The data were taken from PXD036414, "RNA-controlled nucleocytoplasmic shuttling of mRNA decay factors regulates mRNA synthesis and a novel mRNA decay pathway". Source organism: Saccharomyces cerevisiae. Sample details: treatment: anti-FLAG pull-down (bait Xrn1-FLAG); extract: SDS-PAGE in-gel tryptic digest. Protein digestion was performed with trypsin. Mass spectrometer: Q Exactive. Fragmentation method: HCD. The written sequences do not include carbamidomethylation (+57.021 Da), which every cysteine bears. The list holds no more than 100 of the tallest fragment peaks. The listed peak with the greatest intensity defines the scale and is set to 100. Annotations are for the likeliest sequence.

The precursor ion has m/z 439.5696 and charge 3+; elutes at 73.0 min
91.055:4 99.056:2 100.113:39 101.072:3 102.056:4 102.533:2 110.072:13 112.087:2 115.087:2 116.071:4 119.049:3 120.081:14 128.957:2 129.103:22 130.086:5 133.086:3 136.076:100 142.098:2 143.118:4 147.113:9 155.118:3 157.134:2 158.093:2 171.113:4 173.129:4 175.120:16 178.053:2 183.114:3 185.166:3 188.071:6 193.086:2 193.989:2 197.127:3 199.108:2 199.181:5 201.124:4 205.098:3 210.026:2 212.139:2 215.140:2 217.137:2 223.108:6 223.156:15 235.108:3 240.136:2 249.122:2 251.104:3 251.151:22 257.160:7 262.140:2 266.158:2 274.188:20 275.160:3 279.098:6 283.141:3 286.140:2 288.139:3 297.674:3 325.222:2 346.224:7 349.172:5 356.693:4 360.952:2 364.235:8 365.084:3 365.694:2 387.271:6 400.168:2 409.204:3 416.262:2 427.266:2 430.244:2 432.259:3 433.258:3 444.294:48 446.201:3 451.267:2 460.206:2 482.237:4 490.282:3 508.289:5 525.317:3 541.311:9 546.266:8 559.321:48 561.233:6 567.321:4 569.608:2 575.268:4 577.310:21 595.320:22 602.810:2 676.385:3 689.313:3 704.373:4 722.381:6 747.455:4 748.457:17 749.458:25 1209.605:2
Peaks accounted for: 175.120: y1+, 274.188: y2+, 387.271: y3+, 444.294: y4+, 559.321: y5+, 722.381: y6+, 251.151: b2+, 364.235: b3+, 451.267: b4+, 508.289: b5+, 595.320: b6+, 158.093: y1-NH3+, 257.160: y2-NH3+, 427.266: y4-NH3+, 541.311: y5-H2O+, 704.373: y6-H2O+, 346.224: b3-H2O+, 433.258: b4-H2O+, 490.282: b5-H2O+, 577.310: b6-H2O+, 223.156: a2+, 143.118: int GI-CO, 171.113: int GI, 173.129: int IS-CO, 183.114: int IS-H2O, 201.124: int IS, 223.108: int SY-CO, 251.104: int SY, 279.098: int YD, 286.140: int DGI, 110.072: imm(H), 112.087: imm(R-NH3), 136.076: imm(Y)
Top hit: HIISGSYDGIVR, secure
Intensity explained: 58% | Backbone bonds with an ion: 10 of 11 | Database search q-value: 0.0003 | Source protein: Ribosome biogenesis protein YTM1 (YTM1, Q12024) | Organism: Saccharomyces cerevisiae | Order not shown by the fragments: H1-I2